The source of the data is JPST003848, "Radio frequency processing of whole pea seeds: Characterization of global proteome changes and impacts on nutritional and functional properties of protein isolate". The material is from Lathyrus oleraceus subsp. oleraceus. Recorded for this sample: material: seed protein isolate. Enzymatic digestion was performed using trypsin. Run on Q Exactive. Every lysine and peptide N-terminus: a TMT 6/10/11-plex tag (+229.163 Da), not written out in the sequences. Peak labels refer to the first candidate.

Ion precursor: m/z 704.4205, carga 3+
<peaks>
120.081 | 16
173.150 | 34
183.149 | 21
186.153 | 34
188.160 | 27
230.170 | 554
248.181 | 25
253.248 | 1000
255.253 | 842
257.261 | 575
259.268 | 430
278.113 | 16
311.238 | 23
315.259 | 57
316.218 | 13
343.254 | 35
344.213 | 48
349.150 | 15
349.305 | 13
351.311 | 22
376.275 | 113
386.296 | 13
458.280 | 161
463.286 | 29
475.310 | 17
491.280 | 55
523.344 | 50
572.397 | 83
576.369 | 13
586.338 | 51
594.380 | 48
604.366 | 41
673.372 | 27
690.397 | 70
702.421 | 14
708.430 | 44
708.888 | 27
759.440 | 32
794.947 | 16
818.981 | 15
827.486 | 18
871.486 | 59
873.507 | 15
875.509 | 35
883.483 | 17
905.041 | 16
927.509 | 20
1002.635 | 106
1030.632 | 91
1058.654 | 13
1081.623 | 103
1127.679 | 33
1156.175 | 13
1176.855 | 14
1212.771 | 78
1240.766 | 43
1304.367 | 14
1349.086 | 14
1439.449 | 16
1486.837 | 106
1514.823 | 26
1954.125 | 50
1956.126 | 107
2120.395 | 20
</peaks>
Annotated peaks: 376.275 y1 +K, 523.344 y2 +F, 594.380 y3 +A, 871.486 y5 +YN, 1081.623 y7 +PI, 827.486 y10²⁺ +QSK, 343.254 b1 +L, 458.280 b2 +D, 586.338 b3 +Q, 673.372 b4 +S, 1030.632 b5 +K, 1127.679 b6 +P, 1240.766 b7 +I, 702.421 b8²⁺ +Y, 759.440 b9²⁺ +N, 576.369 y3-H2O, 818.981 y10-NH3²⁺, 315.259 a1, 1002.635 a5, 1212.771 a7, 120.081 imm. F, 230.170 whole tag
Rank 1: LDQSKPIYNAFK
Est. probability: 99%
Molecular formula: C90[13C]12H162N19[15N]3O25; Theoretical neutral mass: 2110.2395 Da; Precursor error: +0.1 ppm; Intensity explained: 30%; Bond coverage: 11 of 11; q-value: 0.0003; Protein: oligopeptidase A (KIW84_023900, A0A9D5BCB2); Location: 193-204; Residues whose order the peaks leave open: none